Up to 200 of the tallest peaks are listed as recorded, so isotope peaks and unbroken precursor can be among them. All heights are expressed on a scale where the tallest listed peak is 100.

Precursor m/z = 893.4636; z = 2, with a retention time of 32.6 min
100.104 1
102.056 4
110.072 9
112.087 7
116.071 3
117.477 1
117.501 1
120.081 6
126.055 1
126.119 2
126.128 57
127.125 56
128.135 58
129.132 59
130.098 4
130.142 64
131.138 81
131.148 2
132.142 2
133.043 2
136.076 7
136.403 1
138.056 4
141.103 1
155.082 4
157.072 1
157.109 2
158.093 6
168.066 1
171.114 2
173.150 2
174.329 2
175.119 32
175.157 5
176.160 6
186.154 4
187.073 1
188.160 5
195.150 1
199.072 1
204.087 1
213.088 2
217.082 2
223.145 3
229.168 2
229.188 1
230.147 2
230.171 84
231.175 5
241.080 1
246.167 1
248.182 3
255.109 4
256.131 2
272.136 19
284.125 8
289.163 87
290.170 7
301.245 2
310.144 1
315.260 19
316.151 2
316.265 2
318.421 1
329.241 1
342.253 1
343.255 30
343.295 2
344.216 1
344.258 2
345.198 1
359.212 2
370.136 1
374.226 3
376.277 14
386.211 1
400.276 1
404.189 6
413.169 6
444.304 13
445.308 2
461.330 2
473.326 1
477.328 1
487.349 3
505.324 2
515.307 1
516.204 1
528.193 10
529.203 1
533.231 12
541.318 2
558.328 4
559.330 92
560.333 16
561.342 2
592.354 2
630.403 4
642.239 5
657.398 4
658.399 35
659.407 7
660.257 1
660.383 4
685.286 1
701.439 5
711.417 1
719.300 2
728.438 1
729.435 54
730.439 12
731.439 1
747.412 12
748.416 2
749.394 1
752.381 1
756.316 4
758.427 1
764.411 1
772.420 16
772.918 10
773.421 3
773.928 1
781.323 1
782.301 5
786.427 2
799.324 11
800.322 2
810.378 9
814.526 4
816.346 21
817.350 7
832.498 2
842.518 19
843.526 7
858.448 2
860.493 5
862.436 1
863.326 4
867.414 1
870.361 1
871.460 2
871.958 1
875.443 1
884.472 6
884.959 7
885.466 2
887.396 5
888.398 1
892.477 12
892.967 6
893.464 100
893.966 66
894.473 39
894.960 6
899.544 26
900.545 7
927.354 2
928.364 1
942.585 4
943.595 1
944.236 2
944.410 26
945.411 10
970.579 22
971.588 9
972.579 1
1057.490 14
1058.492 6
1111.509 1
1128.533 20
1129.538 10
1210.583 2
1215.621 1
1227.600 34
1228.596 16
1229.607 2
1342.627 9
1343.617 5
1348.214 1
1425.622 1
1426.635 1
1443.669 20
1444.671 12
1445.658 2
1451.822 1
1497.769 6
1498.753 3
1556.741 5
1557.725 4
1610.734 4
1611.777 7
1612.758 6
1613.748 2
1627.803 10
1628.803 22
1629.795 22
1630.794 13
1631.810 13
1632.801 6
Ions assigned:
m/z 175.119: y1
m/z 289.163: y2
m/z 404.189: y3
m/z 533.231: y4
m/z 719.300: y6
m/z 816.346: y7
m/z 887.396: y8
m/z 944.410: y9
m/z 1057.490: y10
m/z 1128.533: y11
m/z 1227.600: y12
m/z 1342.627: y13
m/z 1443.669: y14
m/z 343.255: b1
m/z 444.304: b2
m/z 559.330: b3
m/z 658.399: b4
m/z 729.435: b5
m/z 842.518: b6
m/z 899.544: b7
m/z 970.579: b8
m/z 1497.769: b13
m/z 157.109: y1-H2O
m/z 158.093: y1-NH3
m/z 272.136: y2-NH3
m/z 516.204: y4-NH3
m/z 799.324: y7-NH3
m/z 870.361: y8-NH3
m/z 1111.509: y11-NH3
m/z 1210.583: y12-NH3
m/z 1426.635: y14-NH3
m/z 541.318: b3-H2O
m/z 711.417: b5-H2O
m/z 315.260: a1
m/z 630.403: a4
m/z 701.439: a5
m/z 814.526: a6
m/z 942.585: a8
m/z 884.959: p-NH3²⁺
m/z 893.464: p²⁺
m/z 155.082: int PG
m/z 171.114: int VA
m/z 187.073: int GE
m/z 199.072: int TD-H2O
m/z 217.082: int TD
m/z 284.125: int PGE
m/z 316.151: int TDV
m/z 413.169: int PGEE
m/z 528.193: int PGEED
m/z 642.239: int PGEEDN
m/z 102.056: E immonium
m/z 112.087: R-NH3 immonium
m/z 230.171: tag ion
m/z 126.119: reporter ion
m/z 126.128: reporter ion
m/z 127.125: reporter ion
m/z 128.135: reporter ion
m/z 129.132: reporter ion
m/z 130.142: reporter ion
m/z 131.138: reporter ion
m/z 131.148: reporter ion
m/z 132.142: reporter ion+i
m/z 231.175: tag ion+i
m/z 316.265: a1+i
m/z 344.258: b1+i
m/z 445.308: b2+i
m/z 560.333: b3+i
m/z 659.407: b4+i
m/z 730.439: b5+i
m/z 731.439: b5+2i
m/z 800.322: y7-NH3+i
m/z 817.350: y7+i
m/z 843.526: b6+i
m/z 885.466: p-NH3²⁺+i
m/z 888.398: y8+i
m/z 893.966: p²⁺+i
m/z 894.473: p²⁺+2i
m/z 900.545: b7+i
m/z 943.595: a8+i
m/z 945.411: y9+i
m/z 971.588: b8+i
m/z 1058.492: y10+i
m/z 1129.538: y11+i
m/z 1228.596: y12+i
m/z 1229.607: y12+2i
m/z 1444.671: y14+i
Candidate sequences:
- [TMT6plex]-LTDVAIGAPGEEDNR, probability 0.99
Modifications: a TMT 6/10/11-plex tag on the N-terminus
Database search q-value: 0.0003
Protein match: Integrin alpha-M (ITGAM, P11215)
Neutral mass: 1784.913 Da
Stretches of unproven order: G10-E11

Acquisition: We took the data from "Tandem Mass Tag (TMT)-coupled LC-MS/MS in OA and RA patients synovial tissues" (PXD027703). The sample is from Homo sapiens. Conditions of this sample: run type: fraction series; material: synovial tissue; mixed groups: rheumatoid arthritis pools and osteoarthritis pools; extract: high pH reversed-phase peptide fraction. Protein cleavage by trypsin. Precursors were fragmented using HCD; instrument: Q Exactive.